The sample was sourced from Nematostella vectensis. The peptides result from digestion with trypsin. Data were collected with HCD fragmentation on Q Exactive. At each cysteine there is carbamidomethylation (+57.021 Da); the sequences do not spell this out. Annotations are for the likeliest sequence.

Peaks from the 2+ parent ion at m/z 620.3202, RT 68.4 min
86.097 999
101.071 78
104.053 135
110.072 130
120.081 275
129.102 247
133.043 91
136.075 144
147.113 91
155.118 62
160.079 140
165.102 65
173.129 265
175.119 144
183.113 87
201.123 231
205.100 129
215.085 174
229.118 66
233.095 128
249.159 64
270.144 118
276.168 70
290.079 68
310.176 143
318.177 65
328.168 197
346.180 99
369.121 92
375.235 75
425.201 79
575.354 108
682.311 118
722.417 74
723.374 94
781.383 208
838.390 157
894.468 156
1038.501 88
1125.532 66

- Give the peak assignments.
  86.097 imm(L/I); 104.053 imm(M); 129.102 y1-H2O; 136.075 imm(Y); 147.113 y1; 205.100 a2; 215.085 b2-H2O; 233.095 b2; 318.177 y3; 328.168 b3-H2O; 346.180 b3; 682.311 y6; 781.383 y7; 894.468 y8

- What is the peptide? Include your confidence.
  MTIIVNSYNGK - 0.90

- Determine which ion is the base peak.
  Identity of m/z 86.097: imm(L/I) - the immonium ion of leucine or isoleucine.

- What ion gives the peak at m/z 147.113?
  That peak, m/z 147.113, is y1: the last residue (K), charge 1+.

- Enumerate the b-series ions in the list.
  b2 and b3.